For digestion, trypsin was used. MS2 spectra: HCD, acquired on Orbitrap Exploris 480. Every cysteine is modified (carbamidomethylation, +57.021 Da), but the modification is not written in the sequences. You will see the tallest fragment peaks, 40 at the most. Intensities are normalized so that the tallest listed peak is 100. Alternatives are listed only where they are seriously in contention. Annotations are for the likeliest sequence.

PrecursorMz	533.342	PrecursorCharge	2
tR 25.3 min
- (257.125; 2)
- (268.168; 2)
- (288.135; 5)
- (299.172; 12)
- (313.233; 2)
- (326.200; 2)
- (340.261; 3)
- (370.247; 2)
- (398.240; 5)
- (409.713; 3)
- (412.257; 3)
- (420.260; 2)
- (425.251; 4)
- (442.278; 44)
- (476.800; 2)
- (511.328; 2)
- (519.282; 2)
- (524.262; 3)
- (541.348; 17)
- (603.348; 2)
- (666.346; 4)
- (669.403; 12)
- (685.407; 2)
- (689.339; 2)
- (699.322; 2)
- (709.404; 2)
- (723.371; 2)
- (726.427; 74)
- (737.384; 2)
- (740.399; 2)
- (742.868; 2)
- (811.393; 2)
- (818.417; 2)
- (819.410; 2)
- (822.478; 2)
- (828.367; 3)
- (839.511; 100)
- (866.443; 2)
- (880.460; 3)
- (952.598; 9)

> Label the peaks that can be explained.
* 442.278 = y4
* 541.348 = y5
* 669.403 = y6
* 726.427 = y7
* 839.511 = y8
* 420.260 = y8(2+)
* 952.598 = y9
* 476.800 = y9(2+)
* 340.261 = b3
* 425.251 = y4-17
* 709.404 = y7-17
* 822.478 = y8-17
* 268.168 = int PVA
* 299.172 = int LGQ
* 398.240 = int LGQV
* 412.257 = int LLGQ

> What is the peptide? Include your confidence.
ILLGQVPVAR
Assignment confidence: 99%

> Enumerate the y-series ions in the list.
y4, y5, y6, y7, y8 and y9.

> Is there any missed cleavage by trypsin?
None were missed.